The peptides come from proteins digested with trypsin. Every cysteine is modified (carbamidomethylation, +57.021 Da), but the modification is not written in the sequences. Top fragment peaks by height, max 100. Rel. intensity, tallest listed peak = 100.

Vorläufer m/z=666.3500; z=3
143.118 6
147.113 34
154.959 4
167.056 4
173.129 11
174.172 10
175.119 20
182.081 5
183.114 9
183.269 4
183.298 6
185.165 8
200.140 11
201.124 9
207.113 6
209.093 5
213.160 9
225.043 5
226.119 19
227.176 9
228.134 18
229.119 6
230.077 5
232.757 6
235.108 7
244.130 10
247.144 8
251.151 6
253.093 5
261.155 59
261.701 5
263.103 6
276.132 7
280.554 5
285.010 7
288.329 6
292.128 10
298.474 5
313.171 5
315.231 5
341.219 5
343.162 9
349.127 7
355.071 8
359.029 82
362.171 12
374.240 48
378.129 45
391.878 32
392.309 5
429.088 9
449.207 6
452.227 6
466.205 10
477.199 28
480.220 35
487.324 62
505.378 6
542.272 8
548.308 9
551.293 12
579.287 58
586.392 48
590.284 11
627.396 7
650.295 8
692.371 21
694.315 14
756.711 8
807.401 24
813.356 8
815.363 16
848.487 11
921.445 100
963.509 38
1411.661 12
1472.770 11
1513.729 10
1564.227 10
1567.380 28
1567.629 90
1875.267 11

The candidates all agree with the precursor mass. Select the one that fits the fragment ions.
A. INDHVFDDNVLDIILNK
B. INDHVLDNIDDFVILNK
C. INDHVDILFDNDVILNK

Final answer: B, INDHVLDNIDDFVILNK.

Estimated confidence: 99%
Fragment assignments:
- y1, 147.113
- internal VL-CO, 185.165
- a2, 200.140
- internal LD-CO, 201.124
- internal VL, 213.160
- internal IL, 227.176
- b2, 228.134
- internal LD, 229.119
- internal ND, 230.077
- internal DF-CO, 235.108
- y2-NH3, 244.130
- internal FV, 247.144
- internal DH, 253.093
- y2, 261.155
- internal DF, 263.103
- internal ILN, 341.219
- b3, 343.162
- internal DFV, 362.171
- y3, 374.240
- internal DDF, 378.129
- a4, 452.227
- internal NDHV, 466.205
- internal DDFV, 477.199
- b4, 480.220
- y4, 487.324
- a5, 551.293
- b5, 579.287
- y5, 586.392
- b6, 692.371
- b7, 807.401
- y7, 848.487
- b8, 921.445
- y8, 963.509
- b12, 1411.661